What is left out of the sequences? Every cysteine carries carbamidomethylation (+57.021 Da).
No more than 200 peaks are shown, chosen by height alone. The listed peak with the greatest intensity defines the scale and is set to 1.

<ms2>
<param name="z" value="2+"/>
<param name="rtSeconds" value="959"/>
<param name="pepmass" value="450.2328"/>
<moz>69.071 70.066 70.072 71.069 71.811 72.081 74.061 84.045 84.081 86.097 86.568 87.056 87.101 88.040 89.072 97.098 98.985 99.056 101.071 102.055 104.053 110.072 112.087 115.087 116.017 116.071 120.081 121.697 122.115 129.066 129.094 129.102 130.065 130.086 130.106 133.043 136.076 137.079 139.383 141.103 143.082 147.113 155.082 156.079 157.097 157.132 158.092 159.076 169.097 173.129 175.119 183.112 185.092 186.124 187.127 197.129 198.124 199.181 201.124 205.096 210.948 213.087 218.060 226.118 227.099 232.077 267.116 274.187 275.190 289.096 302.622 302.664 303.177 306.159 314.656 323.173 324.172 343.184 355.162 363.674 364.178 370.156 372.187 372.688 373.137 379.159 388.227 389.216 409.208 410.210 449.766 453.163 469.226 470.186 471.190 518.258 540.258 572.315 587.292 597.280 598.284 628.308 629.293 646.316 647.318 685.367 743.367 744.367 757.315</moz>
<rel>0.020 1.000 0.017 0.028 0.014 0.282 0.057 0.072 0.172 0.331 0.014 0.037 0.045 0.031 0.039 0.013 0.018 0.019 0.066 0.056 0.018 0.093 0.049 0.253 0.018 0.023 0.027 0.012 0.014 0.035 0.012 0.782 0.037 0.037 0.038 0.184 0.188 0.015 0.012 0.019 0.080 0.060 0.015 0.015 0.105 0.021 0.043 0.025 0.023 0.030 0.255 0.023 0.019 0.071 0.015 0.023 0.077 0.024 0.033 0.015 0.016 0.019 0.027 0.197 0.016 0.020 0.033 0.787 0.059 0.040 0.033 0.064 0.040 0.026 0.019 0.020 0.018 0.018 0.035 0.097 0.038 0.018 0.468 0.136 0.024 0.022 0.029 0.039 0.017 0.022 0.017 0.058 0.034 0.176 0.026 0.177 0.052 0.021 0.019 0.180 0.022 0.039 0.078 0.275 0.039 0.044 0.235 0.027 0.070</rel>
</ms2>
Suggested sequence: GVPQEDVR
Est. probability: 99%
Monoisotopic mass: 898.4508 Da
Mass error: +0.2 ppm
Matched intensity: 64%
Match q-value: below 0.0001
From protein: Vacuolar protein sorting associated protein 45 (EmuJ_001073000, A0A068YEQ9)
Residues: 413-420
Taxon: Echinococcus multilocularis
Precursor neutral mass: 898.451 Da
Labelled peaks: 70.07 imm. P, 71.07 imm. P M+1, 72.08 imm. V, 84.05 imm. E-H2O, 88.04 imm. D, 101.07 imm. Q, 102.06 imm. E, 112.09 imm. R-NH3, 129.10 a2, 130.11 a2 M+1, 157.10 b2, 158.09 y1-NH3, 175.12 y1, 197.13 VP internal, 198.12 PQ-CO internal, 226.12 PQ internal, 274.19 y2, 275.19 y2 M+1, 314.66 y5-H2O 2+, 355.16 PQE internal, 363.67 y6-NH3 2+, 364.18 y6-NH3 2+ M+1, 372.19 y6 2+, 372.69 y6 2+ M+1, 373.14 QED internal, 389.22 y3, 470.19 PQED internal, 471.19 PQED internal M+1, 518.26 y4, 628.31 y5-H2O, 629.29 y5-NH3, 646.32 y5, 647.32 y5 M+1, 743.37 y6, 744.37 y6 M+1

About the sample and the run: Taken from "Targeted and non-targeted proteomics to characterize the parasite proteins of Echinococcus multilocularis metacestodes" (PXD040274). Sample origin: Echinococcus multilocularis. Sample conditions: material: metacestode vesicle tissue; method: nanoLC C18, Q Exactive, data-dependent label-free. Protein cleavage by trypsin. Fragmentation = HCD.